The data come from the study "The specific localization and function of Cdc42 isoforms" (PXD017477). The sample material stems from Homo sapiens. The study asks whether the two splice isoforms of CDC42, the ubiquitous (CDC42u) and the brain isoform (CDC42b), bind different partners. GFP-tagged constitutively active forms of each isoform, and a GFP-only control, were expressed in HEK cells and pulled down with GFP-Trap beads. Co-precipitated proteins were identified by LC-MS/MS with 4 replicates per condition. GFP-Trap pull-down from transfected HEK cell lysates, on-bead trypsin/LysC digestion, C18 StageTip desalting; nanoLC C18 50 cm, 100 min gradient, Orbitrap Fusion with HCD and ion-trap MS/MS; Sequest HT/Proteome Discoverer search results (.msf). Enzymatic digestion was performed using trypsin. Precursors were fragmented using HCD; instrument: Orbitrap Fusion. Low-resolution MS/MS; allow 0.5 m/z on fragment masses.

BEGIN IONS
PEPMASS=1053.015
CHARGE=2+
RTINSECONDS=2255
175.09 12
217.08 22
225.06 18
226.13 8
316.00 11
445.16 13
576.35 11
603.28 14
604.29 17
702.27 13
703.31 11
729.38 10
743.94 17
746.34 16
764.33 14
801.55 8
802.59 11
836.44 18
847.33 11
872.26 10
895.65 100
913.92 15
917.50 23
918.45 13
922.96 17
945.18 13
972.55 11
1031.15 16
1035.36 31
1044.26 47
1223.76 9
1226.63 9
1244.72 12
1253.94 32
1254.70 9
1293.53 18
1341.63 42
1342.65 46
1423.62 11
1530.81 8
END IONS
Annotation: y1 (175.09), b2 (225.06), b4 (445.16), b5 (576.35), b7-H2O (746.34), b7 (764.33), precursor-H2O++ (1044.26), y10-H2O (1226.63), y10 (1244.72), y11 (1341.63)
Top candidate: SHGYMSTPPPVKEYLQDR
P(correct): 90%
Mods: none
Formula: C93H141N25O29S
Calculated mass: 2104.0048 Da
Explained intensity: 26%
Backbone bonds with an ion: 6 of 17
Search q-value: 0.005
Source protein: Protein FAM210A (FAM210A, Q96ND0)
Protein positions: 218-235
Taxon: Homo sapiens
Observed mass: 2104.015 Da